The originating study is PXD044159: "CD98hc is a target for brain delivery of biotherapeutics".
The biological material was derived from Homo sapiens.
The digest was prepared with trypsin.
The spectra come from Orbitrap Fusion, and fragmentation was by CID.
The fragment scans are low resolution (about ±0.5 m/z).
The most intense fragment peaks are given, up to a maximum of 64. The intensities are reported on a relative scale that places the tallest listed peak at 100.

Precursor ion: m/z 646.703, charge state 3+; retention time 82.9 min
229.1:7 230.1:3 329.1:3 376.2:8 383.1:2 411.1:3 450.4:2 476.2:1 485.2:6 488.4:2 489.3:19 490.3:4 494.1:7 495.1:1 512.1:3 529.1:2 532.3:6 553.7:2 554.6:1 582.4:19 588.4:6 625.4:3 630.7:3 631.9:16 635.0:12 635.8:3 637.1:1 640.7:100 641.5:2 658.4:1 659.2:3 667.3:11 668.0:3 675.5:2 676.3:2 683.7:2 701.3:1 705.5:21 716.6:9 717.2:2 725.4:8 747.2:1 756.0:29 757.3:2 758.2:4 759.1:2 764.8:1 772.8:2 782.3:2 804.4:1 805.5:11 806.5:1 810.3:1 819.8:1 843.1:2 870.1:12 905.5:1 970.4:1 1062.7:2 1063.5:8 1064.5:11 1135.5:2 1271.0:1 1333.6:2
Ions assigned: y1 = 376.2 | y2 = 489.3 | y3 = 588.4 | y9++ = 582.4 | y10++ = 631.9 | y11++ = 705.5 | y12++ = 756.0 | y13++ = 805.5 | y14++ = 870.1 | b3 = 329.1 | b14++ = 725.4 | b4-NH3 = 411.1 | b5-NH3 = 512.1 | b6-NH3 = 659.2 | b7-NH3 = 758.2 | b13-NH3 = 1333.6 | b14-H2O++ = 716.6 | b15-H2O++ = 772.8 | b13-NH3++ or b13-H2O++ = 667.3 | prec-H2O+++ = 640.7 | y2 isotope = 490.3 | b7-NH3 isotope = 759.1
What it could be:
#1 QAEVTFVGHPGNLVIK[TMT6plex] - 99%
Chemical formula: C86[13C]4H145N22[15N]O24
Calculated monoisotopic mass: 1937.0937 Da
Cleavages seen: 9 of 15